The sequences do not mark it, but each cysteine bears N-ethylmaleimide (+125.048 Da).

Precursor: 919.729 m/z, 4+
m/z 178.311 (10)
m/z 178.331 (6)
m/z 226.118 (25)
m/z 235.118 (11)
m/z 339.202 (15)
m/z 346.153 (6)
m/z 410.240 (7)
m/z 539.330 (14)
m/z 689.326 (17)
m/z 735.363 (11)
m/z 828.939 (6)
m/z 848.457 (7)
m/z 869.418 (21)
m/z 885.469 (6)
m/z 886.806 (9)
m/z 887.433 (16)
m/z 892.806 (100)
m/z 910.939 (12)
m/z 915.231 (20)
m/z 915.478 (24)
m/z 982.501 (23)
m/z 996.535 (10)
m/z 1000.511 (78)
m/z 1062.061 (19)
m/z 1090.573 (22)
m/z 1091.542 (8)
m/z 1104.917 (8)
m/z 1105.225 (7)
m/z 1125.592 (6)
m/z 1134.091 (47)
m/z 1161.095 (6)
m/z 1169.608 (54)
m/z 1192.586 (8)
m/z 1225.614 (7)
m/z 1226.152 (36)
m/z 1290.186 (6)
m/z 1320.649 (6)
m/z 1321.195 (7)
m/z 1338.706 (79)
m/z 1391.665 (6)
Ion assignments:
y(6): 735.36
y(7): 848.46
y(9): 1091.54
y(10): 1192.59
y(11): 1320.65
y(12): 1391.67
y(19)²⁺: 1062.06
y(20)²⁺: 1090.57
y(21)²⁺: 1134.09
y(22)²⁺: 1169.61
y(23)²⁺: 1226.15
y(24)²⁺: 1290.19
y(25)³⁺: 892.81
y(28)³⁺: 996.54
y(31)³⁺: 1104.92
y(31)⁴⁺: 828.94
y(33)⁴⁺: 885.47
b(2): 235.12
b(6): 689.33
b(8): 887.43
b(9): 1000.51
b(11): 1225.61
b(12): 1338.71
y(21)-NH3²⁺: 1125.59
y(22)-NH3²⁺: 1161.10
b(3)-H2O: 346.15
b(8)-H2O: 869.42
b(9)-H2O: 982.50
parent-H2O⁴⁺: 915.23
parent-NH3⁴⁺: 915.48
internal PQ: 226.12
internal IPQ: 339.20
internal PQIA: 410.24
Best candidate: HPEPLDPTIPQIASGPSHIALIAQTNELSSEERK (99%)
PTMs: none; Chemical formula: C160H259N45O54; Calculated monoisotopic mass: 3674.8904 Da; Intensity explained: 92%; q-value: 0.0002; Protein: BY PROTMAP: gi|472583782|gb|EMS21406.1| GATA transcription factor [Rhodosporidium toruloides NP11] gi|647402199|emb|CDR48480.1| RHTO0S18e00980g1_1 [Rhodosporidium toruloides] (FGENESH: predicted gene_4.90, A0A0K3CC29); Position in protein: 853-886; Species: Rhodotorula toruloides

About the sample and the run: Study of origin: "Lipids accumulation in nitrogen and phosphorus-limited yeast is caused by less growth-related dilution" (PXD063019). Species listed for the study: Yarrowia lipolytica and Rhodotorula toruloides. Recorded for this sample: strain: IFO0880; material: cells; method: label-free data-dependent acquisition, Orbitrap Fusion Lumos. Digestion enzyme: trypsin. Fragmentation technique: HCD.